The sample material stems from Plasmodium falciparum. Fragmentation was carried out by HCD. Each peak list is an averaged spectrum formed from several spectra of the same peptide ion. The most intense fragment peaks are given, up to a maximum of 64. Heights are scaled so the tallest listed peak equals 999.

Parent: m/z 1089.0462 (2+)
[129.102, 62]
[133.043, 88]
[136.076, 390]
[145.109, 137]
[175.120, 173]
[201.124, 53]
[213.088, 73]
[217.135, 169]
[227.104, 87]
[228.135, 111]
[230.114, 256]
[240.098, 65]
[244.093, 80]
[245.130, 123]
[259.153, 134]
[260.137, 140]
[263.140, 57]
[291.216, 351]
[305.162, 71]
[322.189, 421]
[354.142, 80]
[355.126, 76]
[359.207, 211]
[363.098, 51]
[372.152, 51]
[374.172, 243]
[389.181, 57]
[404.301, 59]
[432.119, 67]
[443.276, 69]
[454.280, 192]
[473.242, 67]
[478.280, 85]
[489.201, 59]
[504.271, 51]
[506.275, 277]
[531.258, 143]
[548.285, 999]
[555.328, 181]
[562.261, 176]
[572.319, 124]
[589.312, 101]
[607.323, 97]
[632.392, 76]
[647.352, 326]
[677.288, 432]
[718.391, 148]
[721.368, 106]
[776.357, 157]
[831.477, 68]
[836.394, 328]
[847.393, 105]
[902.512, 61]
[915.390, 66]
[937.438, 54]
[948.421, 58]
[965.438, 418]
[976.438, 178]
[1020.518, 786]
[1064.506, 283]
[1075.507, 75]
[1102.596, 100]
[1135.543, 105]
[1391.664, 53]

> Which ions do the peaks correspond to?
* 291.216 = y1 +K[iTRAQ4plex]
* 454.280 = y2 +Y
* 555.328 = y3 +T
* 718.391 = y4 +Y
* 831.477 = y5 +L
* 902.512 = y6 +A
* 1102.596 = y8 +AE
* 259.153 = b1 +[iTRAQ4plex]-N
* 562.261 = b4 +TSD
* 677.288 = b5 +D
* 776.357 = b6 +V
* 847.393 = b7 +A
* 976.438 = b8 +E
* 1075.507 = b9 +V
* 136.076 = Y immonium
* 145.109 = tag ion

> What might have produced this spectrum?
[iTRAQ4plex]-NTSDDVAEVAEALYTYK[iTRAQ4plex], confident, 99%

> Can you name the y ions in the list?
y1, y2, y3, y4, y5, y6 and y8.

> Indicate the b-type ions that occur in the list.
b1, b4, b5, b6, b7, b8 and b9.

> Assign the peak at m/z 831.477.
Peak at m/z 831.477, assigned y5: the last 5 residues (LYTYK), charge 1+.